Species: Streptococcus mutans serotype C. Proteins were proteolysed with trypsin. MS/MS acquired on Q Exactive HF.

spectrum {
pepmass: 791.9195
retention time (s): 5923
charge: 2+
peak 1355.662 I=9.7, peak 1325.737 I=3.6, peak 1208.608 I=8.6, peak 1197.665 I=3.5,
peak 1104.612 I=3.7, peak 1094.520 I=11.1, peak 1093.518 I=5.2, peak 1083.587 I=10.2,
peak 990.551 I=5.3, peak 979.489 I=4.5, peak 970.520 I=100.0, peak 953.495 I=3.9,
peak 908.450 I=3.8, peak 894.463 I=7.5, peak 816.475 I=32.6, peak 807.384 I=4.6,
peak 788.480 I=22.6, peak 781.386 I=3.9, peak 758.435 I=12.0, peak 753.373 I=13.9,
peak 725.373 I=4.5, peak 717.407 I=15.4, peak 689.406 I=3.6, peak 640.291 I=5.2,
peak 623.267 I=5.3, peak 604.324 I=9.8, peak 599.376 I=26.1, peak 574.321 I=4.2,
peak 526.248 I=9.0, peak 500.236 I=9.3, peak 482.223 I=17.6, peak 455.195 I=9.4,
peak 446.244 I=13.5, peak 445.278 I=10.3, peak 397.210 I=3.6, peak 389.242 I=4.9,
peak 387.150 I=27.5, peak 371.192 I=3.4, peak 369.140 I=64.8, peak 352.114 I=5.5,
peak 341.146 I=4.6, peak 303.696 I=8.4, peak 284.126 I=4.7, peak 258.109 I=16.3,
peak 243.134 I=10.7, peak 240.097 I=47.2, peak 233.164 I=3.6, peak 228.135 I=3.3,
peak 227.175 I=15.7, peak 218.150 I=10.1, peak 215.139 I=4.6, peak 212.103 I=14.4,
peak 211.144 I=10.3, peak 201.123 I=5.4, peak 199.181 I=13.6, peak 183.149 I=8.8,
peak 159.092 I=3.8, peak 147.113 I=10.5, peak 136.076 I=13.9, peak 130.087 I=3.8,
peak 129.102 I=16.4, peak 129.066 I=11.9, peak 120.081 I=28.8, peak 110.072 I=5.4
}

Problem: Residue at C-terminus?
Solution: Lysine (K).

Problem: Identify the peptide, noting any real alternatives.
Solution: EQELIPDALENLAK (high, 99%)

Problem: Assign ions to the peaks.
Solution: y9 (970.520), b3-H2O (369.140), b2-H2O (240.097), b3 (387.150), b4-H2O (482.223), y1-H2O (129.102), b2 (258.109), int. LI (227.175), int. LI-CO (199.181), y7 (758.435), int. EL (243.134), y1 (147.113), y4 (445.278), int. IP (211.144), y2 (218.150), b4 (500.236), int. PDALE (526.248), int. IP-CO (183.149), y2-NH3 (201.123), int. PDALEN (640.291), int. PDA (284.126), int. EL-CO (215.139), b7-H2O (807.384), y5 (574.321), y9-NH3 (953.495), y1-NH3 (130.087), int. IPDA (397.210), y12 (1325.737), int. QEL (371.192), int. NL (228.135)

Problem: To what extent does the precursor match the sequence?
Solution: The computed m/z is 791.9198; the error is therefore -0.4 ppm.

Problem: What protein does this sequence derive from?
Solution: DNA mismatch repair protein MutL (mutL, Q8DRX0), residues 328 to 341.

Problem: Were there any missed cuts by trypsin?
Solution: There are none.

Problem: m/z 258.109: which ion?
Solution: m/z 258.109 = b2; the first 2 residues (EQ), charge 1+.